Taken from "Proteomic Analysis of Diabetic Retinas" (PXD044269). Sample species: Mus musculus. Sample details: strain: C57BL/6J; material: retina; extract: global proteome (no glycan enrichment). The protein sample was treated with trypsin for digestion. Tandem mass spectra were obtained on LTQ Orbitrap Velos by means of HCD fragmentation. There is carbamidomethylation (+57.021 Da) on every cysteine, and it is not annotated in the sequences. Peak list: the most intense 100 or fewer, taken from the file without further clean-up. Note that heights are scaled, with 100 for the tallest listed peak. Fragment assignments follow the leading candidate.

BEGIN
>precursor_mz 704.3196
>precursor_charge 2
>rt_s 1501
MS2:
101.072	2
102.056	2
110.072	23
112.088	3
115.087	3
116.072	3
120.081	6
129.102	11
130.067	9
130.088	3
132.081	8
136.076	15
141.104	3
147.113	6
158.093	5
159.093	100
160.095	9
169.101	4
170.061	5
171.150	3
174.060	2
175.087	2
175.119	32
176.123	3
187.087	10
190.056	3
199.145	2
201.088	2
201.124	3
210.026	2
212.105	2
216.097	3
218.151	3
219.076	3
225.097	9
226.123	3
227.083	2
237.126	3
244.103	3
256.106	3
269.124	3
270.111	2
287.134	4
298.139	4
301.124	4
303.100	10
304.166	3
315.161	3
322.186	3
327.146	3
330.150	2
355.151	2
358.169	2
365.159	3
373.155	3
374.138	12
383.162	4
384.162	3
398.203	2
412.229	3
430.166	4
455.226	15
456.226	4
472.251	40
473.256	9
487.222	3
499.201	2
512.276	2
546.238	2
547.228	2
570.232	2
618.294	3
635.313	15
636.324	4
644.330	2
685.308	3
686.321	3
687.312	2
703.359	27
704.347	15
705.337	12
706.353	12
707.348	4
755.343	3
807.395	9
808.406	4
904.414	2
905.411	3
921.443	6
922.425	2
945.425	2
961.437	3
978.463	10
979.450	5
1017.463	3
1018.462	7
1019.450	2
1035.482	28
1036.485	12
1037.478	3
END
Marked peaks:
175.119 y_1
304.166 y_2
472.251 y_4
635.313 y_5
706.353 y_6
807.395 y_7
921.443 y_8
978.463 y_9
1035.482 y_10
373.155 b_3
430.166 b_4
158.093 y_1-NH3
287.134 y_2-NH3
358.169 y_3-NH3
455.226 y_4-NH3
618.294 y_5-NH3
904.414 y_8-NH3
961.437 y_9-NH3
1017.463 y_10-H2O
1018.462 y_10-NH3
201.088 internal AE
216.097 internal NT
298.139 internal PAE
102.056 imm. E
112.088 imm. R-NH3
136.076 imm. Y
159.093 imm. W
160.095 imm. W iso1
176.123 y_1 iso1
456.226 y_4-NH3 iso1
473.256 y_4 iso1
1036.485 y_10 iso1
Sequence: DAWGGNTAYPAER, 0.99
Monoisotopic mass: 1406.6215 Da; Explained intensity: 54%; From protein: Beta-crystallin A4 (Cryba4, Q9JJV0); Location: 78-90; Protein's organism: Mus musculus